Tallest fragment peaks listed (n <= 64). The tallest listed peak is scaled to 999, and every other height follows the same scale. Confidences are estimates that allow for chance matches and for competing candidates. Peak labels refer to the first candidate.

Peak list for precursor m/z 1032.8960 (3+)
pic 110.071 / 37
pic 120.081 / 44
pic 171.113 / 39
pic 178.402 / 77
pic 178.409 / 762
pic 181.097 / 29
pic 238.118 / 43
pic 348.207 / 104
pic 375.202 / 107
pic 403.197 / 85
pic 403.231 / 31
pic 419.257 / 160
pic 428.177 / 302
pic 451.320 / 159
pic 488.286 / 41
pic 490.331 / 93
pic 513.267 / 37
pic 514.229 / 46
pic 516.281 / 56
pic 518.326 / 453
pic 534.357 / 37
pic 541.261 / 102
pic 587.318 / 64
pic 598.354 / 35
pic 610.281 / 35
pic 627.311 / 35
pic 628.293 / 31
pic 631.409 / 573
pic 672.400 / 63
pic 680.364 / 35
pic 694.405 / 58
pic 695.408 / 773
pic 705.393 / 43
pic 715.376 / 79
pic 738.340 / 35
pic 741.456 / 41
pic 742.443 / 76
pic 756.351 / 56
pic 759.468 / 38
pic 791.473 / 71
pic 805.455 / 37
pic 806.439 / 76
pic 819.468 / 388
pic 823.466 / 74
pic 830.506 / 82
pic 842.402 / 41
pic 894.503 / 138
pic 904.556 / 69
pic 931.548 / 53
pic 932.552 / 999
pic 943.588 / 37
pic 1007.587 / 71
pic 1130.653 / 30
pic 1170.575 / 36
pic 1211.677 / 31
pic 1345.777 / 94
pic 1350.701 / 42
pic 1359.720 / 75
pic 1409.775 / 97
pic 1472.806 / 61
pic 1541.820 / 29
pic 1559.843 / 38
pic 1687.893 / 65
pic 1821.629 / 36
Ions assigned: immonium F = 120.081, y(3)++ = 348.207, internal-PTGF = 403.197, b(1) = 419.257, internal-PTND = 428.177, y(1) = 451.320, a(2) = 490.331, internal-PTGFL = 516.281, b(2) = 518.326, y(2)-CH4SO = 534.357, internal-PTNDL = 541.261, internal-PTGFLA = 587.318, y(2) = 598.354, internal-PTNDLS = 628.293, y(3)-CH4SO = 631.409, b(4) = 672.400, y(3) = 695.408, y(10)++ = 705.393, y(4)-CH4SO = 759.468, a(5) = 791.473, y(4)-H2O = 805.455, y(4)-NH3 = 806.439, b(5) = 819.468, y(4) = 823.466, y(5)-CH4SO = 830.506, y(5) = 894.503, a(6) = 904.556, b(6) = 932.552, y(6)-CH4SO = 943.588, y(6) = 1007.587, b(8) = 1130.653, y(8) = 1211.677, y(10)-CH4SO = 1345.777, b(10) = 1359.720, y(10) = 1409.775, b(11) = 1472.806, b(12)-H2O = 1541.820, b(12) = 1559.843, b(13) = 1687.893
Matches:
1) (+304.21)-NVPGFLPTNDLSQPTGFLAQPM(+15.99)K(+304.21) (high, 99%)
PTMs: a TMTpro tag on the N-terminus, oxidation on M22 and a TMTpro tag on K23 | Elemental formula: C128[13C]14H224N30[15N]4O40S | Bonds covered: 17 of 22 | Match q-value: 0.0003 | Protein match: CCR4-NOT transcription complex subunit 1 (CNOT1, A5YKK6) | Species: Homo sapiens | Observed mass: 3095.666 Da | Stretches of unproven order: P3-G4, P7-T8, N9-D10, P14-T15, G16-F17

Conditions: The sample comes from Homo sapiens. Digestion enzyme: trypsin. Fragmentation: HCD; instrument: Orbitrap Fusion Lumos.